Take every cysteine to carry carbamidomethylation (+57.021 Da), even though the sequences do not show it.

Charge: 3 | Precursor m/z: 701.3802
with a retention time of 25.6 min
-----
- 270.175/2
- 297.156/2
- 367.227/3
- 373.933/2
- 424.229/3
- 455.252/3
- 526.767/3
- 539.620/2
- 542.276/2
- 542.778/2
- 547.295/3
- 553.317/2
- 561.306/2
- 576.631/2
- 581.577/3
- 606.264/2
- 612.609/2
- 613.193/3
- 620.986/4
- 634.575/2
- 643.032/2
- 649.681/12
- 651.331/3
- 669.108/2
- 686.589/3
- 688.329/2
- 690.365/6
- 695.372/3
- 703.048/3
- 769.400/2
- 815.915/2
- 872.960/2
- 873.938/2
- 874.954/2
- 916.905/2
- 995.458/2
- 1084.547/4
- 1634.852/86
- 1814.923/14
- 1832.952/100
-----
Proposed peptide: GVIPTPSAPAKPPEAQGGKDGK
Confidence: 0.90
Modified residues: none
Elemental formula: C92H152N26O30
Monoisotopic mass: 2101.1168 Da
Error: +1.0 ppm
Cleavages seen: 6 of 21
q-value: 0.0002
Protein: Exported protein (CCNA_01521, A0A0H3C6U0)
Location: 103-124
Order taken from the database: G1-I3, P4-T5, S7-A8, P9-K11, P12-Q16, G17-K22
Annotated peaks: 561.306 y6; 542.276 y11++; 690.365 y14++; 769.400 y16++; 1634.852 y17; 1832.952 y19; 1814.923 y19-H2O; 695.372 prec-H2O+++; 542.778 y11++ iso1

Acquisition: Source species: Caulobacter vibrioides NA1000. Experimental condition: strain: NA1000; material: whole cells. The digestion used trypsin. The mass spectrometer used for acquisition was timsTOF Pro.